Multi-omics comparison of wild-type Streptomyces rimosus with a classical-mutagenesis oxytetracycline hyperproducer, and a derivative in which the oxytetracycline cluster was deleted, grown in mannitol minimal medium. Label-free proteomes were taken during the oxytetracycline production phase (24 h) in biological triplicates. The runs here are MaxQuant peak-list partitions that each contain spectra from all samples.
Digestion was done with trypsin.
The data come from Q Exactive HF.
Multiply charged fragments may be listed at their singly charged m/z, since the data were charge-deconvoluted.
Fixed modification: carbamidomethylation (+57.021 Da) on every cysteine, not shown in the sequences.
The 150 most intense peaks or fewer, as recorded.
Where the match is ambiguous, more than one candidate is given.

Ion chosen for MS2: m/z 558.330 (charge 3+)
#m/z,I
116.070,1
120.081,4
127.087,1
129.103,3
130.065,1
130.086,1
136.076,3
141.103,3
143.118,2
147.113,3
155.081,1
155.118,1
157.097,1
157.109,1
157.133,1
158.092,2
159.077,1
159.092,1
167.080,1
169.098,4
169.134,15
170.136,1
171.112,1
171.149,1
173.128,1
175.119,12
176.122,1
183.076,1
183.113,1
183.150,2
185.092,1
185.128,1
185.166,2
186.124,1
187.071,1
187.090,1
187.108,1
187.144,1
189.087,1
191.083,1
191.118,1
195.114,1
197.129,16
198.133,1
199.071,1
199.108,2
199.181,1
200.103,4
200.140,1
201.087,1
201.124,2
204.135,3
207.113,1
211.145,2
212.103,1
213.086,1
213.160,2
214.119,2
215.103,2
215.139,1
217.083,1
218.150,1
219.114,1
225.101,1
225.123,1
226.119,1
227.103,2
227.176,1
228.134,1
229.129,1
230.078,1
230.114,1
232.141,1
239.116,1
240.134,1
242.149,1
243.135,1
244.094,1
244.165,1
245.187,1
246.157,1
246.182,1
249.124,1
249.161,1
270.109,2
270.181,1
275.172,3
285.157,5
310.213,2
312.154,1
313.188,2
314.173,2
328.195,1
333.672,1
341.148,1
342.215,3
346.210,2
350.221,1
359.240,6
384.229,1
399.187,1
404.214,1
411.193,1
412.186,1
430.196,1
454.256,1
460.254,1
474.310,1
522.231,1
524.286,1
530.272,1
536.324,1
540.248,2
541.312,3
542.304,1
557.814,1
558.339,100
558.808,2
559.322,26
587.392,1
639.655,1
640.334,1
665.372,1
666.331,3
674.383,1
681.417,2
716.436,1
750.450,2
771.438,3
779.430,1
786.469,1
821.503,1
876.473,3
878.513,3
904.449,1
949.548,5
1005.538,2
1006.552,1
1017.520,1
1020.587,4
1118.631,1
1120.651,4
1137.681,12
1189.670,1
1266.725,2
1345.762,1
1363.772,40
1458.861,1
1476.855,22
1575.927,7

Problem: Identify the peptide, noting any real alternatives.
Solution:
1. PVLPEPLRPLSDLAR	99%

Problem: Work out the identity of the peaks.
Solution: y(12) 1363.772 | y(13) 1476.855 | b(2) 197.129 | a(2) 169.134 | y(10) 1137.681 | y(1) 175.119 | y(14) 1575.927 | y(3) 359.240 | y(10)-NH3 1120.651 | y(3)-NH3 342.215 | y(7) 771.438 | int. VL-CO 185.166 | int. LP-CO 183.150 | int. PE 227.103 | b(3) 310.213 | y(11) 1266.725 | int. LP 211.145 | y(1)-NH3 158.092 | int. VL 213.160 | int. LS 201.124 | int. PE-CO 199.108 | y(12)-H2O 1345.762 | b(2) 13C 198.133 | y(6) 674.383 | y(2)-NH3 229.129 | int. LA 185.128 | int. LS-H2O 183.113 | a(2) 13C 170.136 | y(2) 246.157 | int. LA-CO 157.133 | int. LS-CO 173.128 | y(1) 13C 176.122 | y(1)-H2O 157.109

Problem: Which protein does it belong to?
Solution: glycogen phosphorylase (malP, A0ABY3YXX4), residues 11 to 25.

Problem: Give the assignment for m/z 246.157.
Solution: What appears at m/z 246.157 is y(2), namely the last 2 residues (AR), charge 1+.

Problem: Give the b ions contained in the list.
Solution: b2 and b3.

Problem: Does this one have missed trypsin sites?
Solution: Zero.